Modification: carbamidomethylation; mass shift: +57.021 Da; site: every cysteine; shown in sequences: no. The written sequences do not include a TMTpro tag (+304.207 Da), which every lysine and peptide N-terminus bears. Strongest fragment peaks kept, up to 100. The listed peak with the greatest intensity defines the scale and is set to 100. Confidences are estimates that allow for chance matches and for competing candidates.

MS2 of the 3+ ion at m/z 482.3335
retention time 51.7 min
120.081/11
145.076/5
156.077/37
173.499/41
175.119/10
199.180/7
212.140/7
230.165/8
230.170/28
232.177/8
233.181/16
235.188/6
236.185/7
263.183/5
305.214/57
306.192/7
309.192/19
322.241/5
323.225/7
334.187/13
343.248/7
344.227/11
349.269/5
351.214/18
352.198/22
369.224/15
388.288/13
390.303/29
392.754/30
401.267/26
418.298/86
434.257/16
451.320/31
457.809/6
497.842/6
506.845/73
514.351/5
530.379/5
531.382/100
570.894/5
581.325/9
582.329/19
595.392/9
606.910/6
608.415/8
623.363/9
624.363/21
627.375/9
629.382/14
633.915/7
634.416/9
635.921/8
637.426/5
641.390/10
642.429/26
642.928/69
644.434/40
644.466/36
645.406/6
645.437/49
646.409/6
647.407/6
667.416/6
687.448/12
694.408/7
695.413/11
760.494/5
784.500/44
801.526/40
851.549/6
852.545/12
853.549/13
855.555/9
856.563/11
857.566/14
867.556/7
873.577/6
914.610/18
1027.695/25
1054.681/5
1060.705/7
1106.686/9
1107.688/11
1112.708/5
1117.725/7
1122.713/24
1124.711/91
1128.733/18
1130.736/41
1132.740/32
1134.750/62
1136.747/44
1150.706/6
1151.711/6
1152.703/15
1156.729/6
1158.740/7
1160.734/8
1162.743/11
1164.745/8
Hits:
1) IIIPPRK, likely, 80%
2) LLLPPRK, long shot, 5%
I/L variants: identical fragment masses.
Fragment matches, assuming the first: 531.382: b2 | 418.298: b1 | 305.214: cleaved tag | 784.500: y4-NH3 | 801.526: y4 | 644.466: b3 | 451.320: y1 | 392.754: y4-NH3++ | 390.303: a1 | 401.267: y4++ | 1027.695: y6 | 351.214: internal PPR | 914.610: y5 | 687.448: y3-NH3 | 344.227: y3-NH3++ | 457.809: y5++ | 497.842: b6++ | 514.351: y6++

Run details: The sample was taken from Rattus norvegicus. Sample conditions: material: whole brain. For digestion, trypsin was used. Spectra from Orbitrap Fusion, fragmentation method HCD.